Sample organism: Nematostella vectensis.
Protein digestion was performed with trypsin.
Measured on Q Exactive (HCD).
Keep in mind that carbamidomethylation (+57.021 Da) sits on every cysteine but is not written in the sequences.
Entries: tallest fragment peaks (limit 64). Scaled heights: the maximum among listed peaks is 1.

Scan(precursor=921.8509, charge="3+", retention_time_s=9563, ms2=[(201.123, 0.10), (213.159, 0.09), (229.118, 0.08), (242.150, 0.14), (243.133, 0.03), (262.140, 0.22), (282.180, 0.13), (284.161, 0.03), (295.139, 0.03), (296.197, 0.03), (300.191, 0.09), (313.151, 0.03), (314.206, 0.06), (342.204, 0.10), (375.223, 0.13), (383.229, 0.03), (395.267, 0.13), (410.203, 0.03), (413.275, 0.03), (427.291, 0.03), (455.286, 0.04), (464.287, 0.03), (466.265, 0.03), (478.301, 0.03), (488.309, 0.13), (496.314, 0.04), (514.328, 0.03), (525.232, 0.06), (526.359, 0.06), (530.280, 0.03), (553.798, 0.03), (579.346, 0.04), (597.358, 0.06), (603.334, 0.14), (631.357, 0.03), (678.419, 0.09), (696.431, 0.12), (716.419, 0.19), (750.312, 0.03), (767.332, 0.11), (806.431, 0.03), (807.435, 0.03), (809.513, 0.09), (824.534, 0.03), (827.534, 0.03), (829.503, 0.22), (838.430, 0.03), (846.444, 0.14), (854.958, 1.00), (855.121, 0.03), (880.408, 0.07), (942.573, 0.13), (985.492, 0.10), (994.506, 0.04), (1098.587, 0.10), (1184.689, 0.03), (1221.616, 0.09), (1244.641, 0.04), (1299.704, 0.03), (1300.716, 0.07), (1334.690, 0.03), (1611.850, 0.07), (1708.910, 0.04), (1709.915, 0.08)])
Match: VISILTSLVEPPSQDNQIILDLIDK (confident)
Elemental formula: C124H211N29O41; Explained intensity: 71%; Source protein: Uncharacterized protein (NEMVEDRAFT_v1g243073, A7S5V7); Species: Nematostella vectensis; Residues whose order the peaks leave open: V1-I2, T6-E10, P12-Q14, N16-I18, D24-K25
Matched peaks: {"854.958": "y15++", "829.503": "y7+", "262.140": "y2+", "716.419": "y6+", "603.334": "y5+", "242.150": "internal QI", "846.444": "y15-NH3++", "395.267": "b4-H2O+", "375.223": "y3+", "488.309": "y4+", "282.180": "b3-H2O+", "696.431": "b7-H2O+", "342.204": "internal LVE", "201.123": "internal IS", "213.159": "b2+", "809.513": "b8-H2O+", "300.191": "b3+", "229.118": "internal VE", "1611.850": "y14+", "526.359": "b5+", "525.232": "internal PPSQD", "314.206": "internal ISI", "1708.910": "y15+", "455.286": "internal IILD", "1299.704": "y11+", "1184.689": "y10+", "427.291": "internal ISIL", "413.275": "b4+", "806.431": "y14++", "410.203": "internal PPSQ", "296.197": "internal ISI-H2O", "313.151": "internal PSQ", "295.139": "internal PSQ-H2O"}